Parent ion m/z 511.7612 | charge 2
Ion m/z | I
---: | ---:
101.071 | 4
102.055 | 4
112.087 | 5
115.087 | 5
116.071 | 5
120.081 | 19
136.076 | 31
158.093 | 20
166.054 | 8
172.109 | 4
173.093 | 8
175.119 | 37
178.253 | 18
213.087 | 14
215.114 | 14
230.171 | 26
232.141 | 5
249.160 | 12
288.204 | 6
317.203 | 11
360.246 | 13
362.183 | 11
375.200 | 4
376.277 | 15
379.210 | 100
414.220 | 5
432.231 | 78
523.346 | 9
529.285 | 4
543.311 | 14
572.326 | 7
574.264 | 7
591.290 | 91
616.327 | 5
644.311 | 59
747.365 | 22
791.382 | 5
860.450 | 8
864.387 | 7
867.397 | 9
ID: [TMT6plex]-SDPDFGR (near certain, 99%)
Calculated mass: 1021.5032 Da | Share of listed intensity explained: 70% | Bond coverage: 6 of 6 | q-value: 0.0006 | Protein: Urocanate reductase (Dhaf_4309, B8FUP4) | Location: 392-398 | Observed mass: 1021.508 Da
Peak annotations:
imm(R-NH3)	112.087
imm(F)	120.081
y1-NH3	158.093
y1	175.119
DP internal	213.087
y2-NH3	215.114
cleaved tag	230.171
y2	232.141
b1	317.203
y3-NH3	362.183
y3	379.210
b2-H2O	414.220
b2	432.231
b3	529.285
y5-NH3	574.264
y5	591.290
b4	644.311
b5	791.382

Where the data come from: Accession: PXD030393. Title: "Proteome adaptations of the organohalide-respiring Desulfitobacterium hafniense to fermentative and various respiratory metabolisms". Organism of origin: Desulfitobacterium hafniense DCB-2. Sample conditions: strain: DCB-2; material: cells; extract: OFF-Gel peptide fraction; fraction: 01. Peptides were generated by digestion with trypsin. Spectra were acquired by HCD fragmentation; the instrument was Orbitrap Fusion Lumos.